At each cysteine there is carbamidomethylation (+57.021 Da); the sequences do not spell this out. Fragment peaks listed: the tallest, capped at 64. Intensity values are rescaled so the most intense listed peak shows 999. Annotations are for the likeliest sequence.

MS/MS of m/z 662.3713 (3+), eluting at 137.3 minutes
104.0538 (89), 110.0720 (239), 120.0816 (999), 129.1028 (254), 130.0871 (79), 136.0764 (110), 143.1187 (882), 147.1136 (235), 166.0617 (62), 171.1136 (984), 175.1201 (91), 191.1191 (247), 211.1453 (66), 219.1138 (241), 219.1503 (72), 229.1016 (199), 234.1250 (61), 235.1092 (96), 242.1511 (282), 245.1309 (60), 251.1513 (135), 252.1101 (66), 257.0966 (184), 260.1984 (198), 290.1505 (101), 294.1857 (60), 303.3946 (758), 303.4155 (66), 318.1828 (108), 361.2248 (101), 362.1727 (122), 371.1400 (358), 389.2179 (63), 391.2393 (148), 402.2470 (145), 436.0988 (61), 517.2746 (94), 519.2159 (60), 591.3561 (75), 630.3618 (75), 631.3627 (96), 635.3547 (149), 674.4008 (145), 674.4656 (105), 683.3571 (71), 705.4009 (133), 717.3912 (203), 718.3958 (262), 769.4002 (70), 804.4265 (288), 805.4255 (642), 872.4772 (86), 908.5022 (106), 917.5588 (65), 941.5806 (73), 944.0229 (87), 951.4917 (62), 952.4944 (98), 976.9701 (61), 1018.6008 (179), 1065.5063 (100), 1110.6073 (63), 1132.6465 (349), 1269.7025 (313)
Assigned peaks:
ion	m/z
y1 +K	147.1136
y2 +I	260.1984
y3 +M	391.2393
y5 +SL	591.3561
y6 +N	705.4009
y8 +LV	917.5588
y9 +T	1018.6008
y10 +N	1132.6465
y11 +H	1269.7025
y11²⁺	635.3547
y15²⁺	872.4772
b2 +VA	171.1136
b3 +A	242.1511
b4 +F	389.2179
y1-H2O	129.1028
y1-NH3	130.0871
a2	143.1187
a4	361.2248
int(AF-CO)	191.1191
int(AF)	219.1138
int(LM)	245.1309
int(IH)	251.1513
int(HN)	252.1101
int(AAF)	290.1505
int(AFV)	318.1828
int(FVD)	362.1727
immonium M	104.0538
immonium H	110.0720
immonium F	120.0816
Match: VAAFVDIHNTLVNSLMIK [confident, 99%]
Modified residues: none; Elemental formula: C90H149N23O25S; Mass error: +5.3 ppm; Matched intensity: 58%; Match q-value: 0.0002; Precursor neutral mass: 1984.092 Da

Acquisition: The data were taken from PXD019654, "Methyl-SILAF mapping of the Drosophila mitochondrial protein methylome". The sample was taken from Drosophila melanogaster. Digestion enzyme: trypsin. The experiment used HCD for fragmentation.